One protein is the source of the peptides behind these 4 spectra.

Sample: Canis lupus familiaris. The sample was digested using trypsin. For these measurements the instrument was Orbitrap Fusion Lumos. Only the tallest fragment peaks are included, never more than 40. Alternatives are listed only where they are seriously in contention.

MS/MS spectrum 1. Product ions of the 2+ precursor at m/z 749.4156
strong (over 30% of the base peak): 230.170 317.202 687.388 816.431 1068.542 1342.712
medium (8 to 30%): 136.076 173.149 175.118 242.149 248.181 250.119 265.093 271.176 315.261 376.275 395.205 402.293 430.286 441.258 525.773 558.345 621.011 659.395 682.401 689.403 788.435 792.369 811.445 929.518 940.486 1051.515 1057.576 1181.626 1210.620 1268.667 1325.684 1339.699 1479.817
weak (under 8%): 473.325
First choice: [+229.1629]-SIQEELQH[+15.9949]LR [strong]
Annotation:
* 175.118 = y1
* 441.258 = y3
* 682.401 = y5
* 811.445 = y6
* 940.486 = y7
* 1068.542 = y8
* 1181.626 = y9
* 317.202 = b1
* 430.286 = b2
* 558.345 = b3
* 687.388 = b4
* 816.431 = b5
* 929.518 = b6
* 1057.576 = b7
* 1210.620 = b8
* 271.176 = y2-NH3
* 1051.515 = y8-NH3
* 525.773 = y8-H2O++
* 402.293 = a2
* 659.395 = a4
* 788.435 = a5
* 242.149 = int. IQ
* 395.205 = int. LQH[+15.9949]
* 230.170 = whole tag

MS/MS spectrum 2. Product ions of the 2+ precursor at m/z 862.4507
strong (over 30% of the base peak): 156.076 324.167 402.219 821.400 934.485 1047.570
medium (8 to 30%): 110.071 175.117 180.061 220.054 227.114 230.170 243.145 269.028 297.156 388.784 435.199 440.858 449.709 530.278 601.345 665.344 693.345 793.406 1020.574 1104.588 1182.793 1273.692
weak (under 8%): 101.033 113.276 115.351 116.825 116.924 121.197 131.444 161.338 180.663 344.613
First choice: [+229.1629]-GDQYQLLGPAQPAH [very strong]
Annotation:
* 156.076 = y1
* 227.114 = y2
* 324.167 = y3
* 402.219 = b2
* 530.278 = b3
* 693.345 = b4
* 821.400 = b5
* 934.485 = b6
* 1047.570 = b7
* 1104.588 = b8
* 435.199 = y4-NH3
* 665.344 = a4
* 793.406 = a5
* 297.156 = int. PAQ
* 110.071 = Imm-H
* 230.170 = whole tag

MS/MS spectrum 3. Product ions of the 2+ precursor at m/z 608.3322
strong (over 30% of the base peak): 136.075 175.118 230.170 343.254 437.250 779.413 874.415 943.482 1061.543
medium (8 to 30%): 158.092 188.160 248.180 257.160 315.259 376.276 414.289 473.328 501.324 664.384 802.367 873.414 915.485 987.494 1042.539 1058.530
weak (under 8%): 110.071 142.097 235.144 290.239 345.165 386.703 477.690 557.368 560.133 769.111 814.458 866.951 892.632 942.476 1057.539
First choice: [+229.1629]-LASYDYVR [very strong]
Annotation:
* 175.118 = y1
* 437.250 = y3
* 802.367 = y6
* 873.414 = y7
* 343.254 = b1
* 414.289 = b2
* 501.324 = b3
* 664.384 = b4
* 779.413 = b5
* 942.476 = b6
* 158.092 = y1-NH3
* 257.160 = y2-NH3
* 315.259 = a1
* 473.328 = a3
* 136.075 = Imm-Y
* 230.170 = whole tag

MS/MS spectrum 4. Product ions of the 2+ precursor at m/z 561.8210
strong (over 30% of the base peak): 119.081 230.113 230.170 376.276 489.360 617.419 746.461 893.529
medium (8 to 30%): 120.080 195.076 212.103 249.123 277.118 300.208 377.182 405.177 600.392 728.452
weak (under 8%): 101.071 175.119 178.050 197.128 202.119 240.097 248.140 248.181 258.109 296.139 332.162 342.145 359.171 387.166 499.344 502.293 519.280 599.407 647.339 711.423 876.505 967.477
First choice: TQFEQLK[+229.1629] [very strong]
Annotation:
* 376.276 = y1
* 489.360 = y2
* 617.419 = y3
* 746.461 = y4
* 893.529 = y5
* 230.113 = b2
* 377.182 = b3
* 599.407 = y3-H2O
* 600.392 = y3-NH3
* 728.452 = y4-H2O
* 876.505 = y5-NH3
* 502.293 = y6-H2O++
* 212.103 = b2-H2O
* 359.171 = b3-H2O
* 202.119 = a2
* 240.097 = int. EQ-H2O
* 249.123 = int. FE-CO
* 258.109 = int. EQ
* 277.118 = int. FE
* 387.166 = int. QFE-H2O
* 405.177 = int. QFE
* 101.071 = Imm-Q
* 120.080 = Imm-F
* 230.170 = whole tag

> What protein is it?
Plectin (PLEC, A0A8I3N0L9).